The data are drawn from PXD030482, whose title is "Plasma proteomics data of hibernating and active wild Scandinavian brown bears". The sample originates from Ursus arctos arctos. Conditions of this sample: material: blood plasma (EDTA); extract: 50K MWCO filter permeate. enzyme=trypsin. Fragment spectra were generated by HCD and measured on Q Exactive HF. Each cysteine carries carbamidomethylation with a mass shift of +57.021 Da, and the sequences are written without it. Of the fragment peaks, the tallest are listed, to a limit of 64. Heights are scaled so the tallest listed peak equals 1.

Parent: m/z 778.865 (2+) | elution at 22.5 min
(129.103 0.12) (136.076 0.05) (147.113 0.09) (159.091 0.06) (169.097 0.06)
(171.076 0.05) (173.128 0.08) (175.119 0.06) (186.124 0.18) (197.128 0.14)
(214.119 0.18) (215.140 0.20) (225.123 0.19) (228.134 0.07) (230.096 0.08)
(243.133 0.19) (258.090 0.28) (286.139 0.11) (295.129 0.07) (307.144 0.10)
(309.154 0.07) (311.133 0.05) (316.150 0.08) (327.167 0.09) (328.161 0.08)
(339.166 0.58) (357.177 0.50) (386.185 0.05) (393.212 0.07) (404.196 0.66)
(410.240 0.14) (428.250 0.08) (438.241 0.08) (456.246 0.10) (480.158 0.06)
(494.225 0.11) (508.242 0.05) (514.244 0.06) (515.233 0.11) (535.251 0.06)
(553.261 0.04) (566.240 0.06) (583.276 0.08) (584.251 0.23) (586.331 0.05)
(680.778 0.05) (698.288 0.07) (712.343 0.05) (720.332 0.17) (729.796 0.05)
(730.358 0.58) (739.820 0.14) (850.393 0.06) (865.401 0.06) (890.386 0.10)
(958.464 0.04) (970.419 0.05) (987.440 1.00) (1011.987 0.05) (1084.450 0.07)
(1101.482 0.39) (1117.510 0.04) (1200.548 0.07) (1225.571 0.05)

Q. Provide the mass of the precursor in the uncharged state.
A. Neutral mass = 2 × (m/z − 1.00728) = 1555.715 Da.

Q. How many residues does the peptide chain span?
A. Its length is 13 residues.

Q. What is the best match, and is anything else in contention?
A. ELNVNPCPTQPCK (99%)

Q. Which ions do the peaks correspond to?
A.
mz,ion
987.44,y8
404.20,y3
730.36,y6
339.17,b3-H2O
357.18,b3
1101.48,y9
258.09,internal PC
584.25,internal PCPTQ
215.14,a2
225.12,b2-H2O
243.13,b2
186.12,internal NV-CO
214.12,internal NV
129.10,y1-H2O
494.23,y8++
515.23,y4-NH3
890.39,y7
456.25,b4
307.14,y2
147.11,y1
327.17,internal PTQ
328.16,internal NVN
428.25,a4
230.10,internal PC-CO
1084.45,y9-NH3
1200.55,y10
228.13,internal LN
309.15,internal PTQ-H2O
514.24,y4-H2O
970.42,y8-NH3
386.19,y3-H2O
712.34,y6-H2O
553.26,b5-NH3

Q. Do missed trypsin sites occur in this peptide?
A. Missed cleavages: none.

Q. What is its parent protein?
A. NPC intracellular cholesterol transporter 2 (NPC2, A0A452QCC3, Ursus americanus), residues 36 to 48; number of other genes with the same peptide: 1.